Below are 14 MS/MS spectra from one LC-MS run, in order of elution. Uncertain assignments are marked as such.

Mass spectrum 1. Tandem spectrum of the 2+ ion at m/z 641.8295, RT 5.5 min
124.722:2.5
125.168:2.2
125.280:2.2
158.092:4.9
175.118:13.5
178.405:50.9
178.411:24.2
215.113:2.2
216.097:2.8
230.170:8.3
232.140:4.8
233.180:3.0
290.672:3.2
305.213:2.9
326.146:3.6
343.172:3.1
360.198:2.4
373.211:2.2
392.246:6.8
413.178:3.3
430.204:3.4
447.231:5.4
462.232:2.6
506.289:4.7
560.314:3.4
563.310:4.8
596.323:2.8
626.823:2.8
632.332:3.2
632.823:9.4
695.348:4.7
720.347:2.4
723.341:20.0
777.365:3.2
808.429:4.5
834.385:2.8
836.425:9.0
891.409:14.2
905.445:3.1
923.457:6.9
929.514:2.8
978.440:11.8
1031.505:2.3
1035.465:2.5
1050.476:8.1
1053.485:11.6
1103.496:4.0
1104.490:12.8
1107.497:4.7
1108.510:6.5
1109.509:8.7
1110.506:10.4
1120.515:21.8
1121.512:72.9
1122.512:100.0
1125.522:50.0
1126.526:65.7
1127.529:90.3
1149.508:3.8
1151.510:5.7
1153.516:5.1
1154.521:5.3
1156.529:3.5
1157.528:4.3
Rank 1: no peptide assigned

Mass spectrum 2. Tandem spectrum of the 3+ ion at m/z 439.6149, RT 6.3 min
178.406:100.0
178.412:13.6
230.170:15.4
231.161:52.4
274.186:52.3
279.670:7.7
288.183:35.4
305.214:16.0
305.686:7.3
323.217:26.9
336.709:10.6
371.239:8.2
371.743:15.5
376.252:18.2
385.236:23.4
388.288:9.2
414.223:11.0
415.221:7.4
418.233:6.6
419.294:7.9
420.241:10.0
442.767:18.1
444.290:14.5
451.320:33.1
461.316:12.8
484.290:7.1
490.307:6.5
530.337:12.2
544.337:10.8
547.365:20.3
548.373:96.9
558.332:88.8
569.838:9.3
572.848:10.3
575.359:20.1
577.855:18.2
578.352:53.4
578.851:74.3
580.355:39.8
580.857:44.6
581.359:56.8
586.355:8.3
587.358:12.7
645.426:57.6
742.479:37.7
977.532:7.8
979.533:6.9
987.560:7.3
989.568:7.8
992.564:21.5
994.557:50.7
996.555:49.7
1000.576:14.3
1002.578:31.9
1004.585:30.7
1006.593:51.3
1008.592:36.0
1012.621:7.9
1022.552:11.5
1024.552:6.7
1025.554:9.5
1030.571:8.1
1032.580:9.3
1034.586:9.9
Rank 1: unidentified

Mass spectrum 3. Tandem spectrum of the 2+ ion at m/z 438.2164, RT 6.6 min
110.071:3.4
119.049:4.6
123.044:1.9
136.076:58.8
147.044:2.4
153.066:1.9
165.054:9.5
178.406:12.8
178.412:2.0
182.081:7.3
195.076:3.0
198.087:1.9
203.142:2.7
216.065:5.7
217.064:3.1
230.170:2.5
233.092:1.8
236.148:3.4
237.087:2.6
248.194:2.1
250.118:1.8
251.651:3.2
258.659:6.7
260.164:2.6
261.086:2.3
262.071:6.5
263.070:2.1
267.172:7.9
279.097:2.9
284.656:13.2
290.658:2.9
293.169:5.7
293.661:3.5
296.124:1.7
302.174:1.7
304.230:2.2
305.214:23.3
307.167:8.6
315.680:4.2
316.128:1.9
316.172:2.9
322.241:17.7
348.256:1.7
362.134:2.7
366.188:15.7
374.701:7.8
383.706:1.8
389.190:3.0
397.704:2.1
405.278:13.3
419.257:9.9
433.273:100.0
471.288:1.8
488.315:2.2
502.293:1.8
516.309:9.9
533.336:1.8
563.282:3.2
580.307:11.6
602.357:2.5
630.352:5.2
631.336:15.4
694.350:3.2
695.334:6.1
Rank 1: no reliable match

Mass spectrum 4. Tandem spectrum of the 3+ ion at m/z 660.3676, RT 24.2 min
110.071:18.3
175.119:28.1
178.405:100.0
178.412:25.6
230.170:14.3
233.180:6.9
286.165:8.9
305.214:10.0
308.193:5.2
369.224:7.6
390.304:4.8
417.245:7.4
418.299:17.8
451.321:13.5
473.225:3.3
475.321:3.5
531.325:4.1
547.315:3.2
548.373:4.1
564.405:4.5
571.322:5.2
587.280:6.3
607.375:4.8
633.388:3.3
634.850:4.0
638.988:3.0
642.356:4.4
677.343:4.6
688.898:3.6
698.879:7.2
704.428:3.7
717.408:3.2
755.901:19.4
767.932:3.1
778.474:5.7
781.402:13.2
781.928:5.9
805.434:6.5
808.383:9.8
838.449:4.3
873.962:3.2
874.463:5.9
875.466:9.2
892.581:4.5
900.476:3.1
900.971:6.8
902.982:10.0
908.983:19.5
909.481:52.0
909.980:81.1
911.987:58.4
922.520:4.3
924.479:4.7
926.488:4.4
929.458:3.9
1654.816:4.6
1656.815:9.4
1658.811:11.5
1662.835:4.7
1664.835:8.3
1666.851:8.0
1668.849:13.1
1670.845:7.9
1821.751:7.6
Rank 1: none found

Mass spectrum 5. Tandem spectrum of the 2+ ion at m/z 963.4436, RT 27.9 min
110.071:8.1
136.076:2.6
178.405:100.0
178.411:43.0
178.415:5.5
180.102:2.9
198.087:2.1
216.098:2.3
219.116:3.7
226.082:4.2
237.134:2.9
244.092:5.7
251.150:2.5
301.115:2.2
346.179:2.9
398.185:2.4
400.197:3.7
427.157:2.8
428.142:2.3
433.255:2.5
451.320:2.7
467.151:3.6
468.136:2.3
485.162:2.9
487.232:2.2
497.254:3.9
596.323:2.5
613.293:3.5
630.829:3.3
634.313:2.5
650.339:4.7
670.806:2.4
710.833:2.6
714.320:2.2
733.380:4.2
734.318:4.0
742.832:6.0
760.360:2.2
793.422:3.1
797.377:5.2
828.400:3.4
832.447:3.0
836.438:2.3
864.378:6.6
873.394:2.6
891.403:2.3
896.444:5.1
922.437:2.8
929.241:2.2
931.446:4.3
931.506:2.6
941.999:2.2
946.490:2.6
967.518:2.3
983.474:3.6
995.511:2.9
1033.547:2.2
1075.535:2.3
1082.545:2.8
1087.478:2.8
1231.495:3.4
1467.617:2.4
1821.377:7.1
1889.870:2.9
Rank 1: no confident match

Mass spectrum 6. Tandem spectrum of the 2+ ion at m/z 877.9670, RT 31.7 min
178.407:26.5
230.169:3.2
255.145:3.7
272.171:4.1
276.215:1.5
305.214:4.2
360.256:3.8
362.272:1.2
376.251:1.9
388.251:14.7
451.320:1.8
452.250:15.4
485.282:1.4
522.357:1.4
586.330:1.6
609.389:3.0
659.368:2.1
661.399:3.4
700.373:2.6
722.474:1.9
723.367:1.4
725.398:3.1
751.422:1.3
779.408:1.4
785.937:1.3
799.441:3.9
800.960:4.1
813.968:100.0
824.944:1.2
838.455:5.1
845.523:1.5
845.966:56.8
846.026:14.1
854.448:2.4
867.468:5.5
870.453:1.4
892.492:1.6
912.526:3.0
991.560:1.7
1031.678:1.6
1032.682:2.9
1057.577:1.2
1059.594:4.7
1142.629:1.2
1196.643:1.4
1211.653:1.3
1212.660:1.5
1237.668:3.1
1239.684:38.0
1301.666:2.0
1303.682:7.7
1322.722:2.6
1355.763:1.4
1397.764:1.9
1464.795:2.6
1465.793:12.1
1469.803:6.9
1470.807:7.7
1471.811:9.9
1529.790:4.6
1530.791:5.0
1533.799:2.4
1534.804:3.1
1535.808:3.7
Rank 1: (+304.21)-M(+15.99)PM(+15.99)FIVNTNVPR, 90%
From protein: Macrophage migration inhibitory factor (MIF, P14174)
Taxon: Homo sapiens
Fragment annotation:
178.407:26.5 <?>
230.169:3.2 <?>
255.145:3.7 <y2-NH3>
272.171:4.1 <y2>
276.215:1.5 <?>
305.214:4.2 <whole tag>
360.256:3.8 <?>
362.272:1.2 <?>
376.251:1.9 <?>
388.251:14.7 <?>
451.320:1.8 <?>
452.250:15.4 <b1>
485.282:1.4 <y4>
522.357:1.4 <?>
586.330:1.6 <y5>
609.389:3.0 <?>
659.368:2.1 <?>
661.399:3.4 <?>
700.373:2.6 <y6>
722.474:1.9 <?>
723.367:1.4 <?>
725.398:3.1 <?>
751.422:1.3 <?>
779.408:1.4 <b4-CH4SO>
785.937:1.3 <?>
799.441:3.9 <y7>
800.960:4.1 <?>
813.968:100.0 <?>
824.944:1.2 <?>
838.455:5.1 <?>
845.523:1.5 <?>
845.966:56.8 <prec-CH4SO(2+)>
846.026:14.1 <?>
854.448:2.4 <?>
867.468:5.5 <?>
870.453:1.4 <?>
892.492:1.6 <b5-CH4SO>
912.526:3.0 <y8>
991.560:1.7 <b6-CH4SO>
1031.678:1.6 <?>
1032.682:2.9 <?>
1057.577:1.2 <?>
1059.594:4.7 <y9>
1142.629:1.2 <y10-CH4SO>
1196.643:1.4 <?>
1211.653:1.3 <?>
1212.660:1.5 <?>
1237.668:3.1 <?>
1239.684:38.0 <y11-CH4SO>
1301.666:2.0 <?>
1303.682:7.7 <y11>
1322.722:2.6 <?>
1355.763:1.4 <?>
1397.764:1.9 <?>
1464.795:2.6 <?>
1465.793:12.1 <?>
1469.803:6.9 <?>
1470.807:7.7 <?>
1471.811:9.9 <?>
1529.790:4.6 <?>
1530.791:5.0 <?>
1533.799:2.4 <?>
1534.804:3.1 <?>
1535.808:3.7 <?>

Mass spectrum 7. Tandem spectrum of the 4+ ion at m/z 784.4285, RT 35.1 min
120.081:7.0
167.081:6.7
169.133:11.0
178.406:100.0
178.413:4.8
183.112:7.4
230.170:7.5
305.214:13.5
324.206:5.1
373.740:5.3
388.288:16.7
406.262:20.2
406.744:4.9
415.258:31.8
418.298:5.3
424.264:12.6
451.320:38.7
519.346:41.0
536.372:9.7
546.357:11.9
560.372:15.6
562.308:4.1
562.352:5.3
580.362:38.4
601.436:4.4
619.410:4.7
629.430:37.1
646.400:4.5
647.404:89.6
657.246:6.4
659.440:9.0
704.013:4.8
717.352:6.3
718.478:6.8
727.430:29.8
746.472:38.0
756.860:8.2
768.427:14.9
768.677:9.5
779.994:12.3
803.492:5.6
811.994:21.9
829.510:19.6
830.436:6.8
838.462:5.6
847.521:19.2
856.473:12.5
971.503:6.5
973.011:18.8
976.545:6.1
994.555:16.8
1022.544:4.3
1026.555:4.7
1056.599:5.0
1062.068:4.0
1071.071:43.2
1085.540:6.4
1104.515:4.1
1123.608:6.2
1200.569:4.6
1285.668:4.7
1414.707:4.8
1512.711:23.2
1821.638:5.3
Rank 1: (+304.21)-TLQVTM(+15.99)PVK(+304.21)PTNDNDEFEK(+304.21), 99%
From protein: Tudor domain-containing protein 3 (TDRD3, Q9H7E2)
Taxon: Homo sapiens
Fragment annotation:
120.081:7.0 <imm F>
167.081:6.7 <?>
169.133:11.0 <?>
178.406:100.0 <?>
178.413:4.8 <?>
183.112:7.4 <?>
230.170:7.5 <?>
305.214:13.5 <whole tag>
324.206:5.1 <?>
373.740:5.3 <?>
388.288:16.7 <?>
406.262:20.2 <b1>
406.744:4.9 <?>
415.258:31.8 <?>
418.298:5.3 <?>
424.264:12.6 <?>
451.320:38.7 <y1>
519.346:41.0 <b2>
536.372:9.7 <?>
546.357:11.9 <?>
560.372:15.6 <?>
562.308:4.1 <?>
562.352:5.3 <y2-H2O>
580.362:38.4 <y2>
601.436:4.4 <?>
619.410:4.7 <a3>
629.430:37.1 <int(PVK(+304.21))>
646.400:4.5 <?>
647.404:89.6 <b3>
657.246:6.4 <int(PTNDND)>
659.440:9.0 <?>
704.013:4.8 <?>
717.352:6.3 <?>
718.478:6.8 <a4>
727.430:29.8 <y3>
746.472:38.0 <b4>
756.860:8.2 <y10(2+)>
768.427:14.9 <prec-CH4SO(4+)>
768.677:9.5 <prec-CH4SO(4+) M+1>
779.994:12.3 <?>
803.492:5.6 <?>
811.994:21.9 <b9(2+)>
829.510:19.6 <b5-H2O>
830.436:6.8 <?>
838.462:5.6 <y4-H2O>
847.521:19.2 <b5>
856.473:12.5 <y4>
971.503:6.5 <y5>
973.011:18.8 <y11(2+)>
976.545:6.1 <b6-H2O>
994.555:16.8 <b6>
1022.544:4.3 <y12(2+)>
1026.555:4.7 <?>
1056.599:5.0 <?>
1062.068:4.0 <y13-H2O(2+)>
1071.071:43.2 <y13(2+)>
1085.540:6.4 <y6>
1104.515:4.1 <?>
1123.608:6.2 <?>
1200.569:4.6 <y7>
1285.668:4.7 <?>
1414.707:4.8 <?>
1512.711:23.2 <y10>
1821.638:5.3 <?>

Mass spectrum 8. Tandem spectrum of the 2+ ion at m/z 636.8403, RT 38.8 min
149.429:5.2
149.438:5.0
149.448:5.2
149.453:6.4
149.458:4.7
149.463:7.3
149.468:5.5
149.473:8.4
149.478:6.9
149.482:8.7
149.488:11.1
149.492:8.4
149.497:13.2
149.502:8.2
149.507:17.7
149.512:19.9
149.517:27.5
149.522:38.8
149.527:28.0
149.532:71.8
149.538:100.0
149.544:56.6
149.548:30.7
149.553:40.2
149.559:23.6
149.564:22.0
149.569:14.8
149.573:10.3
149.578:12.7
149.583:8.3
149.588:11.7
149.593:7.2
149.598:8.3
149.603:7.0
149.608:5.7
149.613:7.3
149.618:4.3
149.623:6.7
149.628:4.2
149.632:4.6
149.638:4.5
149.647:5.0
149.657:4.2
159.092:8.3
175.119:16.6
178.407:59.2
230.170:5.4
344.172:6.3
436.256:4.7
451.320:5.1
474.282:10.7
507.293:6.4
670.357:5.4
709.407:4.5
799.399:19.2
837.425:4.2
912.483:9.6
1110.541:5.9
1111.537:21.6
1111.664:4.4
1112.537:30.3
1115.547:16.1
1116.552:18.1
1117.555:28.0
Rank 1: (+304.21)-MAYELWR, 90%
From protein: Vacuolar protein sorting-associated protein 33B (VPS33B, Q9H267)
Taxon: Homo sapiens
Fragment annotation:
149.429:5.2 <?>
149.438:5.0 <?>
149.448:5.2 <?>
149.453:6.4 <?>
149.458:4.7 <?>
149.463:7.3 <?>
149.468:5.5 <?>
149.473:8.4 <?>
149.478:6.9 <?>
149.482:8.7 <?>
149.488:11.1 <?>
149.492:8.4 <?>
149.497:13.2 <?>
149.502:8.2 <?>
149.507:17.7 <?>
149.512:19.9 <?>
149.517:27.5 <?>
149.522:38.8 <?>
149.527:28.0 <?>
149.532:71.8 <?>
149.538:100.0 <?>
149.544:56.6 <?>
149.548:30.7 <?>
149.553:40.2 <?>
149.559:23.6 <?>
149.564:22.0 <?>
149.569:14.8 <?>
149.573:10.3 <?>
149.578:12.7 <?>
149.583:8.3 <?>
149.588:11.7 <?>
149.593:7.2 <?>
149.598:8.3 <?>
149.603:7.0 <?>
149.608:5.7 <?>
149.613:7.3 <?>
149.618:4.3 <?>
149.623:6.7 <?>
149.628:4.2 <?>
149.632:4.6 <?>
149.638:4.5 <?>
149.647:5.0 <?>
149.657:4.2 <?>
159.092:8.3 <imm W>
175.119:16.6 <y1>
178.407:59.2 <?>
230.170:5.4 <?>
344.172:6.3 <y2-NH3>
436.256:4.7 <b1>
451.320:5.1 <?>
474.282:10.7 <y3>
507.293:6.4 <b2>
670.357:5.4 <b3>
709.407:4.5 <?>
799.399:19.2 <b4>
837.425:4.2 <y6>
912.483:9.6 <b5>
1110.541:5.9 <?>
1111.537:21.6 <?>
1111.664:4.4 <?>
1112.537:30.3 <?>
1115.547:16.1 <?>
1116.552:18.1 <?>
1117.555:28.0 <?>

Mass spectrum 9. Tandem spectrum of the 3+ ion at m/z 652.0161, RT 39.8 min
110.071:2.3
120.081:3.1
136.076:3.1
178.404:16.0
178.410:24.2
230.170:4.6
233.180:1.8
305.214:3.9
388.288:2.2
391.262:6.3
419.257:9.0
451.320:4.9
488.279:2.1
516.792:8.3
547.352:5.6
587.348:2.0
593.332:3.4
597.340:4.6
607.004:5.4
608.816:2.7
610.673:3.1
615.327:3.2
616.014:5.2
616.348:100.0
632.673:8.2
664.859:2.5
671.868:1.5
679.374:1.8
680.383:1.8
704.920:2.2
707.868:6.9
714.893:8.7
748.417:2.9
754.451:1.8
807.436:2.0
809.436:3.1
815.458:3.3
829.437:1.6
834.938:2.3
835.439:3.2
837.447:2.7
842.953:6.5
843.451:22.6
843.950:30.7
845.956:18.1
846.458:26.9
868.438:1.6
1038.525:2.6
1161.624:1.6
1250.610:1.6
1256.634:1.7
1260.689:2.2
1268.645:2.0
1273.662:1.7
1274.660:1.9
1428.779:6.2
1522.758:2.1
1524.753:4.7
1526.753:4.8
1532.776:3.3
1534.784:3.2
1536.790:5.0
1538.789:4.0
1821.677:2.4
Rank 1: no reliable match

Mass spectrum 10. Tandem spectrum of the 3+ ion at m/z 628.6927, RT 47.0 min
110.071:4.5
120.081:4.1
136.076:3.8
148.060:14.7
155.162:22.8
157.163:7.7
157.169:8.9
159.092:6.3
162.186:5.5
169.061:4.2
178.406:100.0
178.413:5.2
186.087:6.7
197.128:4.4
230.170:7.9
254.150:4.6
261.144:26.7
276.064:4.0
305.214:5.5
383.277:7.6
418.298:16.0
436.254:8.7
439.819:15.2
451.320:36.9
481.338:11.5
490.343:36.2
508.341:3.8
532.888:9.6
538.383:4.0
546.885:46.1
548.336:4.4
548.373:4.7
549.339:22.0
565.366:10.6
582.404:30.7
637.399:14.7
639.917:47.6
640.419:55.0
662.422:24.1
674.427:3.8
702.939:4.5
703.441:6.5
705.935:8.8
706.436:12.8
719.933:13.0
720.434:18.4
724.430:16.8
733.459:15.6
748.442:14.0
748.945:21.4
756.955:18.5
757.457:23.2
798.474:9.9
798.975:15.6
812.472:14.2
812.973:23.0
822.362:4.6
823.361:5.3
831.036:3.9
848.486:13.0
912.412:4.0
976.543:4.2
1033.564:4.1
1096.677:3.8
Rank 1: unassigned

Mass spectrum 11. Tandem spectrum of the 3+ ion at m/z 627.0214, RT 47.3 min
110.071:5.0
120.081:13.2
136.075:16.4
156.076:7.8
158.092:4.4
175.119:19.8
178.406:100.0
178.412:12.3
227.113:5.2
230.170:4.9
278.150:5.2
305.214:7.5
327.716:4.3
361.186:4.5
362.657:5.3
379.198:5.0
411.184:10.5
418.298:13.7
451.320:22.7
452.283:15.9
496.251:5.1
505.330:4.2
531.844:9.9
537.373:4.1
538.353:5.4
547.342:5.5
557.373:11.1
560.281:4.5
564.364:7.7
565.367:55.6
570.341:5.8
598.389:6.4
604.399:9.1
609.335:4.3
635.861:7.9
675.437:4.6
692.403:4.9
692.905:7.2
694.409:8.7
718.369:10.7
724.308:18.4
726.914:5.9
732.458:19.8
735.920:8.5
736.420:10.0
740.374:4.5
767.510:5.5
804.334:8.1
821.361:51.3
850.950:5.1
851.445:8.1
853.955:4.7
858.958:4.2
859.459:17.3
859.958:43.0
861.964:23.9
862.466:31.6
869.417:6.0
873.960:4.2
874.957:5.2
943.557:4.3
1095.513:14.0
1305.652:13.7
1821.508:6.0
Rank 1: (+304.21)-IRPLPEEMLSYAR, 99%
From protein: Exosome complex component 10 (EXOSC10, Q01780)
Taxon: Homo sapiens
Fragment annotation:
110.071:5.0 <?>
120.081:13.2 <?>
136.075:16.4 <imm Y>
156.076:7.8 <?>
158.092:4.4 <y1-NH3>
175.119:19.8 <y1>
178.406:100.0 <?>
178.412:12.3 <?>
227.113:5.2 <?>
230.170:4.9 <?>
278.150:5.2 <?>
305.214:7.5 <whole tag>
327.716:4.3 <b3-NH3(2+)>
361.186:4.5 <?>
362.657:5.3 <?>
379.198:5.0 <?>
411.184:10.5 <?>
418.298:13.7 <b1>
451.320:22.7 <?>
452.283:15.9 <?>
496.251:5.1 <y4>
505.330:4.2 <?>
531.844:9.9 <?>
537.373:4.1 <?>
538.353:5.4 <?>
547.342:5.5 <?>
557.373:11.1 <b2-NH3>
560.281:4.5 <?>
564.364:7.7 <?>
565.367:55.6 <?>
570.341:5.8 <b7(2+)>
598.389:6.4 <?>
604.399:9.1 <?>
609.335:4.3 <y5>
635.861:7.9 <b8(2+)>
675.437:4.6 <?>
692.403:4.9 <b9(2+)>
692.905:7.2 <b9(2+) M+1>
694.409:8.7 <?>
718.369:10.7 <?>
724.308:18.4 <?>
726.914:5.9 <b10-H2O(2+)>
732.458:19.8 <?>
735.920:8.5 <b10(2+)>
736.420:10.0 <b10(2+) M+1>
740.374:4.5 <y6>
767.510:5.5 <b4-NH3>
804.334:8.1 <?>
821.361:51.3 <?>
850.950:5.1 <?>
851.445:8.1 <?>
853.955:4.7 <?>
858.958:4.2 <?>
859.459:17.3 <?>
859.958:43.0 <?>
861.964:23.9 <?>
862.466:31.6 <?>
869.417:6.0 <y7>
873.960:4.2 <?>
874.957:5.2 <?>
943.557:4.3 <?>
1095.513:14.0 <y9>
1305.652:13.7 <y11>
1821.508:6.0 <?>

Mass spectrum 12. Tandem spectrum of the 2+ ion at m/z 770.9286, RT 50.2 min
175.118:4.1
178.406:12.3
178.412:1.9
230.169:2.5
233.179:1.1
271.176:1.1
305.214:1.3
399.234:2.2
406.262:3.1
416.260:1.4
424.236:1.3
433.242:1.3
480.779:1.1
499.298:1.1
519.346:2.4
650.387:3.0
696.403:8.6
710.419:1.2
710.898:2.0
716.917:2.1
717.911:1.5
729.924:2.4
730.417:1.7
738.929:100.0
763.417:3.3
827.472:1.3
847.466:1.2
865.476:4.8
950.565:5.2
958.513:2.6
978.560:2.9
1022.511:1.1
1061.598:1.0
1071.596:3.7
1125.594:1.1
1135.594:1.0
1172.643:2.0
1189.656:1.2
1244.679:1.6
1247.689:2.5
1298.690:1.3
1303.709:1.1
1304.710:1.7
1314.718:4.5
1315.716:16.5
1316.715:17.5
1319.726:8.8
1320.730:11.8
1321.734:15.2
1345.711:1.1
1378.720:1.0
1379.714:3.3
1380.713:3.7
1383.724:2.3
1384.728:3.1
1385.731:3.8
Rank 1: (+304.21)-TLMNTIM(+15.99)QLR, 90%
Fragment annotation:
175.118:4.1 <y1>
178.406:12.3 <?>
178.412:1.9 <?>
230.169:2.5 <?>
233.179:1.1 <?>
271.176:1.1 <y2-NH3>
305.214:1.3 <whole tag>
399.234:2.2 <y3-NH3>
406.262:3.1 <b1>
416.260:1.4 <y3>
424.236:1.3 <?>
433.242:1.3 <?>
480.779:1.1 <?>
499.298:1.1 <y4-CH4SO>
519.346:2.4 <b2>
650.387:3.0 <b3>
696.403:8.6 <?>
710.419:1.2 <?>
710.898:2.0 <?>
716.917:2.1 <?>
717.911:1.5 <?>
729.924:2.4 <?>
730.417:1.7 <?>
738.929:100.0 <prec-CH4SO(2+)>
763.417:3.3 <?>
827.472:1.3 <y7-CH4SO>
847.466:1.2 <b5-H2O>
865.476:4.8 <b5>
950.565:5.2 <a6>
958.513:2.6 <y8-CH4SO>
978.560:2.9 <b6>
1022.511:1.1 <y8>
1061.598:1.0 <b7-CH4SO>
1071.596:3.7 <y9-CH4SO>
1125.594:1.1 <b7>
1135.594:1.0 <y9>
1172.643:2.0 <?>
1189.656:1.2 <b8-CH4SO>
1244.679:1.6 <?>
1247.689:2.5 <?>
1298.690:1.3 <?>
1303.709:1.1 <?>
1304.710:1.7 <?>
1314.718:4.5 <?>
1315.716:16.5 <?>
1316.715:17.5 <?>
1319.726:8.8 <?>
1320.730:11.8 <?>
1321.734:15.2 <?>
1345.711:1.1 <?>
1378.720:1.0 <?>
1379.714:3.3 <?>
1380.713:3.7 <?>
1383.724:2.3 <?>
1384.728:3.1 <?>
1385.731:3.8 <?>

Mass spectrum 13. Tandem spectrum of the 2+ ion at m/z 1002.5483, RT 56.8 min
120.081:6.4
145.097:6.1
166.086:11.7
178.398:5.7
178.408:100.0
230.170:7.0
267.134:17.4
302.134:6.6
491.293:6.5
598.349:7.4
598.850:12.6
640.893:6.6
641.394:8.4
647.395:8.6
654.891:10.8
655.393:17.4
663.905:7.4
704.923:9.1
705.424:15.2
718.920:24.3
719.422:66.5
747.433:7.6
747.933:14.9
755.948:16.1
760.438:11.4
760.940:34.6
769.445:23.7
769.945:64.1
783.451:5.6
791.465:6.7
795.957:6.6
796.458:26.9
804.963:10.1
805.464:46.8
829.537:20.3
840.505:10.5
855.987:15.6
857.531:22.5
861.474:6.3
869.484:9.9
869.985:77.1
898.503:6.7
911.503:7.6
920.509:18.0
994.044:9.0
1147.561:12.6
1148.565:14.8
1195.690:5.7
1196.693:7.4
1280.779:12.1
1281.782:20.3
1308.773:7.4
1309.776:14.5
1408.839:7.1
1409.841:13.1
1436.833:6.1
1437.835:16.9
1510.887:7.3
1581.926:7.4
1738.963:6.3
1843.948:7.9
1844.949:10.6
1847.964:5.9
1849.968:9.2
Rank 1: none found

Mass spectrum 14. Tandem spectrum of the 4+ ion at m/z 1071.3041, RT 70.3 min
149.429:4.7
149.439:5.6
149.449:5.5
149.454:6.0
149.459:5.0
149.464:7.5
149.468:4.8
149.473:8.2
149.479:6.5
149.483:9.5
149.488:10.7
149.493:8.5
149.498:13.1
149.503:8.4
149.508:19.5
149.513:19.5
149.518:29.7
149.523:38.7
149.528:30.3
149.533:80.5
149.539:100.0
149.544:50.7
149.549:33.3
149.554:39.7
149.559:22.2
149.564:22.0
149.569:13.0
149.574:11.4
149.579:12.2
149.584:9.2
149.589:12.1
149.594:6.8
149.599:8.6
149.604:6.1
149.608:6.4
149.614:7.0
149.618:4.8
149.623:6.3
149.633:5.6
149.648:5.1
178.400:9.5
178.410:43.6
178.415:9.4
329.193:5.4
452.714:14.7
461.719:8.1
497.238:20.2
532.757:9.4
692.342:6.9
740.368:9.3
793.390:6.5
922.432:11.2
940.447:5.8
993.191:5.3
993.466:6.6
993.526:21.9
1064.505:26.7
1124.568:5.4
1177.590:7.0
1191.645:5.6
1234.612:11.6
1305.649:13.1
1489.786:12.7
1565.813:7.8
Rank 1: (+304.21)-EEETEAAIGAPPTATEGPETK(+304.21)PVLMALAEGPGAEGPR, 90%
From protein: Transcription intermediary factor 1-beta (TRIM28, Q13263)
Taxon: Homo sapiens
Fragment annotation:
149.429:4.7 <?>
149.439:5.6 <?>
149.449:5.5 <?>
149.454:6.0 <?>
149.459:5.0 <?>
149.464:7.5 <?>
149.468:4.8 <?>
149.473:8.2 <?>
149.479:6.5 <?>
149.483:9.5 <?>
149.488:10.7 <?>
149.493:8.5 <?>
149.498:13.1 <?>
149.503:8.4 <?>
149.508:19.5 <?>
149.513:19.5 <?>
149.518:29.7 <?>
149.523:38.7 <?>
149.528:30.3 <?>
149.533:80.5 <?>
149.539:100.0 <?>
149.544:50.7 <?>
149.549:33.3 <?>
149.554:39.7 <?>
149.559:22.2 <?>
149.564:22.0 <?>
149.569:13.0 <?>
149.574:11.4 <?>
149.579:12.2 <?>
149.584:9.2 <?>
149.589:12.1 <?>
149.594:6.8 <?>
149.599:8.6 <?>
149.604:6.1 <?>
149.608:6.4 <?>
149.614:7.0 <?>
149.618:4.8 <?>
149.623:6.3 <?>
149.633:5.6 <?>
149.648:5.1 <?>
178.400:9.5 <?>
178.410:43.6 <?>
178.415:9.4 <?>
329.193:5.4 <y3>
452.714:14.7 <?>
461.719:8.1 <y10-H2O(2+)>
497.238:20.2 <?>
532.757:9.4 <?>
692.342:6.9 <b3>
740.368:9.3 <y8>
793.390:6.5 <b4>
922.432:11.2 <b5>
940.447:5.8 <y10>
993.191:5.3 <y27(3+)>
993.466:6.6 <b6>
993.526:21.9 <?>
1064.505:26.7 <b7>
1124.568:5.4 <y12>
1177.590:7.0 <b8>
1191.645:5.6 <?>
1234.612:11.6 <b9>
1305.649:13.1 <b10>
1489.786:12.7 <?>
1565.813:7.8 <?>

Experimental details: organism=Homo sapiens. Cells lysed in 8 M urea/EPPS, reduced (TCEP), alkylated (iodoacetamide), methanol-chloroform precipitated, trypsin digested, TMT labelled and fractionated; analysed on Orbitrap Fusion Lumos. The proteins had been digested by trypsin. Acquired on Orbitrap Fusion Lumos with HCD.